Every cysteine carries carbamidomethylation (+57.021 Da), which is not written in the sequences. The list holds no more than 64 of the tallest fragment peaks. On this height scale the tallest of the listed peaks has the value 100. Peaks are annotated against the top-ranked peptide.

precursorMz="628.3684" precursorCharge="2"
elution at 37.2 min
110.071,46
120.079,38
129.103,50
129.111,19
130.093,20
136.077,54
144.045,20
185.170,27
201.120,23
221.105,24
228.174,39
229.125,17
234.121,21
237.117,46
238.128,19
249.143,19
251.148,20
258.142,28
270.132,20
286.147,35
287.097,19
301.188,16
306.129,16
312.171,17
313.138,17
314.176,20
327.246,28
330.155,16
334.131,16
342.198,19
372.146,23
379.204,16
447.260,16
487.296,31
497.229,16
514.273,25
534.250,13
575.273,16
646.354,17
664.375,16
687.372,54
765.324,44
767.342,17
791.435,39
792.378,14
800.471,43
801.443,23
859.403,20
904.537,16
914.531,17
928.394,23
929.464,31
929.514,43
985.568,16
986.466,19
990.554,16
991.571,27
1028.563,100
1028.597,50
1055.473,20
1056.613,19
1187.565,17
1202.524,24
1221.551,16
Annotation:
m/z 487.296: y_4+
m/z 687.372: y_6+ +AE
m/z 800.471: y_7+ +L
m/z 929.514: y_8+ +E
m/z 1028.563: y_9+ +V
m/z 228.174: b_2+ +VK
m/z 327.246: b_3+ +V
m/z 314.176: int ELA
Rank 1: VKVELAELQAR (prob. 0.98)
Modifications: none
Calculated monoisotopic mass: 1254.7296 Da
Precursor mass error: -5.8 ppm
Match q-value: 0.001
Species: Mus musculus
Measured neutral mass: 1254.722 Da
Order not fixed by the main ion series: V1-K2, A6-E7, L8-R11

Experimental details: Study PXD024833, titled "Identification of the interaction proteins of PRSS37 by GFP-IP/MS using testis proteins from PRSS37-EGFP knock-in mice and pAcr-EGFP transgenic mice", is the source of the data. Species sampled: Mus musculus. Sample details: material: testis; genotype: PRSS37-EGFP knock-in heterozygous; extract: anti-GFP immunoprecipitation. Digestion of the proteins employed trypsin. MS/MS acquired on TripleTOF 5600.